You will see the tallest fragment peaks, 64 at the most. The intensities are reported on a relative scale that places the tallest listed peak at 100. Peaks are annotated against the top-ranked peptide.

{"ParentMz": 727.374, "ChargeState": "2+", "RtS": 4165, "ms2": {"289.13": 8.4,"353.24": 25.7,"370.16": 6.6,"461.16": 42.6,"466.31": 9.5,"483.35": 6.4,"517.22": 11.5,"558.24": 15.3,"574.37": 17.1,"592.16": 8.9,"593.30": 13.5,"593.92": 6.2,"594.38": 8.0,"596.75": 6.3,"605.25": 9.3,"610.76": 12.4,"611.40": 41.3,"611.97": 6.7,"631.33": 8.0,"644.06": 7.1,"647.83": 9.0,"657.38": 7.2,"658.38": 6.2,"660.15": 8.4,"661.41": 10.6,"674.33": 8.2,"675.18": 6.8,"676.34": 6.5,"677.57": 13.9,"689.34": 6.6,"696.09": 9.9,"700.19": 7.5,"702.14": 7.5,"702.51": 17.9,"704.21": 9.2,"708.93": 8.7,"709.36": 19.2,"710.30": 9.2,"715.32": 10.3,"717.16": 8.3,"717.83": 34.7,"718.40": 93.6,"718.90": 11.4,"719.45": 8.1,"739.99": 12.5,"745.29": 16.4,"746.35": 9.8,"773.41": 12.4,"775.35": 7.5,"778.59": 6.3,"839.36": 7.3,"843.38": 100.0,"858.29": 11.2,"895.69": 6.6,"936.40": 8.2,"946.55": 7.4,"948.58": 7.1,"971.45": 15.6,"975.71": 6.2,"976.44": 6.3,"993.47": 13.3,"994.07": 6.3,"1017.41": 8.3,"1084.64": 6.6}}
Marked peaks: 461.16 [y4] | 574.37 [y5] | 689.34 [y6] | 746.35 [y7] | 843.38 [y8] | 971.45 [y9] | 1084.64 [y10] | 370.16 [b3] | 483.35 [b4] | 611.40 [b5] | 993.47 [b9] | 353.24 [b3-NH3] | 466.31 [b4-NH3] | 593.30 [b5-H2O] | 976.44 [b9-NH3] | 718.40 [parent-H2O++]
Interpretation: QIQLQPGDIPC(cam)GK (prob. 0.99)
Mods: carbamidomethylation on C11 | Calculated monoisotopic mass: 1452.7395 Da | Bond coverage: 7 of 12 | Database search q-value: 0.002 | Source protein: UDP-glucose:glycoprotein glucosyltransferase (AB1Y20_009863, A0AB34K764) | Residues: 1023-1035 | Species: Prymnesium parvum

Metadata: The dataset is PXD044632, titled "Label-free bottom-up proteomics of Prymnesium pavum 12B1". Source organism: Prymnesium parvum. Experimental condition: strain: 12B1; material: lyophilized cell pellet; extract: tryptic peptides (urea/SDS lysate). The digestion used trypsin. Mass spectrometer Orbitrap Fusion, fragmentation CID. Fragment masses are of low resolution, good to about 0.5 m/z.